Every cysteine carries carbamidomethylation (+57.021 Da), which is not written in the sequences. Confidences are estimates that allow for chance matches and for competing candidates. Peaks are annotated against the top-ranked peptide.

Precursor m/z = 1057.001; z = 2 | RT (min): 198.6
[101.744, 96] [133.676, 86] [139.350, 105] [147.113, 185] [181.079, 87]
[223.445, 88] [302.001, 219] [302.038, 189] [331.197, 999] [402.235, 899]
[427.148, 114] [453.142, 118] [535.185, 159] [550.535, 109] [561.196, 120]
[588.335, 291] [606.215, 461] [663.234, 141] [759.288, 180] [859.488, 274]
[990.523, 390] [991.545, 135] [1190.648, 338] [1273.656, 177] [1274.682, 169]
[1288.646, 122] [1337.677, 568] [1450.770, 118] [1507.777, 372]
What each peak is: y1 +K = 147.113 | y3 +PS = 331.197 | y4 +A = 402.235 | y6 +SV = 588.335 | y9 +SAL = 859.488 | y10 +M = 990.523 | y12 +TV = 1190.648 | y13 +M[Oxidation] = 1337.677 | y14 +I = 1450.770 | y15 +G = 1507.777 | b4 = 535.185 | b5 +A = 606.215 | b6 +G = 663.234 | b7-NH3 = 759.288
Putative peptide: DSW[Dioxidation]NAGIM[Oxidation]TVMSALSVAPSK
Match confidence: 0.85
Other possibilities: none found
Formula: C89H145N23O32S2
Backbone bonds with an ion: 11 of 19
Source protein: MICOS complex subunit MIC13 (MICOS13, Q5XKP0)
Location: 82-101
Stretches of unproven order: D1-N4, T9-V10, S12-L14, S15-V16, P18-S19

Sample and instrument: Organism(s): Homo sapiens. Sample conditions: run type: pooled QC; method: Q Exactive HF-X, label-free data-dependent acquisition, unfractionated. The digestion used trypsin. Fragmentation was carried out by HCD.